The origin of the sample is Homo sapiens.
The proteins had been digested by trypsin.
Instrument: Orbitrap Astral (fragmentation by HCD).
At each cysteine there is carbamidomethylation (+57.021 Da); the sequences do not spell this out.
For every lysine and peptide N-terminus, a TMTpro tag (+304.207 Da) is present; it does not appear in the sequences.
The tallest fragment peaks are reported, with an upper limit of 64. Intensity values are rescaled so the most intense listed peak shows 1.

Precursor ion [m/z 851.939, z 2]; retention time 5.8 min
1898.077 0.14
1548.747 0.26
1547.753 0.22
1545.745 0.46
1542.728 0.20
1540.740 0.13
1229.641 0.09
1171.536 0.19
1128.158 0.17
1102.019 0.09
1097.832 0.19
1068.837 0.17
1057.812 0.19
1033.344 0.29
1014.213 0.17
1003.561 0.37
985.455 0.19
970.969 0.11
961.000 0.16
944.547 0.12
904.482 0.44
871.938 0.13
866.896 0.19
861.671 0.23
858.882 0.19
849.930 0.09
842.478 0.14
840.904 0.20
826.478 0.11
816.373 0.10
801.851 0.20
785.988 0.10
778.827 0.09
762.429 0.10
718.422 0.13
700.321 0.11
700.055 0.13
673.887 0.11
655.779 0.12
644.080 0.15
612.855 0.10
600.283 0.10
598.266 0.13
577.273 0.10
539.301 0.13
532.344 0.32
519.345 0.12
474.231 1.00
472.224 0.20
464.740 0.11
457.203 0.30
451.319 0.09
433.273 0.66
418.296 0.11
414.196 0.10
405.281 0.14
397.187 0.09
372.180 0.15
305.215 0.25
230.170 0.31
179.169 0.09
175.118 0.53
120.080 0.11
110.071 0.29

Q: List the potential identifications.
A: {"QVWGEVPEPSDR": 0.99}

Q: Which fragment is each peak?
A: 175.118 is y1 | 305.215 is cleaved tag | 405.281 is a1 | 433.273 is b1 | 457.203 is y4-NH3 | 474.231 is y4 | 532.344 is b2 | 577.273 is y10-H2O²⁺ | 700.321 is y6 | 718.422 is b3 | 904.482 is b5 | 985.455 is y9 | 1003.561 is b6 | 1171.536 is y10 | 1229.641 is b8

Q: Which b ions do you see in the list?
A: b1, b2, b3, b5, b6 and b8.

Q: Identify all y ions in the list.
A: y1, y4, y6, y9 and y10.

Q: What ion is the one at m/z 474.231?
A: mz=474.231; ion=y4; description=the last 4 residues (PSDR), charge 1+